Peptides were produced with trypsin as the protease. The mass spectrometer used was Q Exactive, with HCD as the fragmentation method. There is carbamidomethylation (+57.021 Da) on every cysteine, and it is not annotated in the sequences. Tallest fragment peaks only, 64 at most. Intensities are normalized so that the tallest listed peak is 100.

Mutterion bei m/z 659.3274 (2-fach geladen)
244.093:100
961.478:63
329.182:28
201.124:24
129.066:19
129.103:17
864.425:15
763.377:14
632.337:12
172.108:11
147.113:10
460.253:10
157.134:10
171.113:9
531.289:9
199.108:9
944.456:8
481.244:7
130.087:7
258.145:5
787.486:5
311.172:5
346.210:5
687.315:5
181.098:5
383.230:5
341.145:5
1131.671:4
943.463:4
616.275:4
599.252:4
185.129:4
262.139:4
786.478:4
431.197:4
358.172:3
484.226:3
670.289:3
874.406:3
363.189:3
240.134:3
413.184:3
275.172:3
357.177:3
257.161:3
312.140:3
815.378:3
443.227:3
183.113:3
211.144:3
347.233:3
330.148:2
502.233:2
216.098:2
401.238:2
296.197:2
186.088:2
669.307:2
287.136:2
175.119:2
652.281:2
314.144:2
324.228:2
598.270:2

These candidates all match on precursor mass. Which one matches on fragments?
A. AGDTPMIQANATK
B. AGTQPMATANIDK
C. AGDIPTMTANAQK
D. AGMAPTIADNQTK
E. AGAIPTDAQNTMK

C

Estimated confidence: near certain, 99%
Fragment annotation: 129.066 -> b2; 129.103 -> y1-H2O; 130.087 -> y1-NH3; 147.113 -> y1; 171.113 -> int PT-CO; 181.098 -> int PT-H2O; 186.088 -> int AN; 199.108 -> int PT; 211.144 -> int IP; 216.098 -> a3; 244.093 -> b3; 257.161 -> y2-H2O; 258.145 -> y2-NH3; 275.172 -> y2; 287.136 -> int TAN; 312.140 -> int PTM-H2O; 314.144 -> int NAQ; 329.182 -> y3-NH3; 330.148 -> int PTM; 346.210 -> y3; 357.177 -> b4; 358.172 -> int TANA; 431.197 -> int PTMT; 443.227 -> y4-NH3; 460.253 -> y4; 481.244 -> y9++; 502.233 -> int PTMTA; 531.289 -> y5; 616.275 -> int PTMTAN; 632.337 -> y6; 763.377 -> y7; 864.425 -> y8; 943.463 -> y9-H2O; 944.456 -> y9-NH3; 961.478 -> y9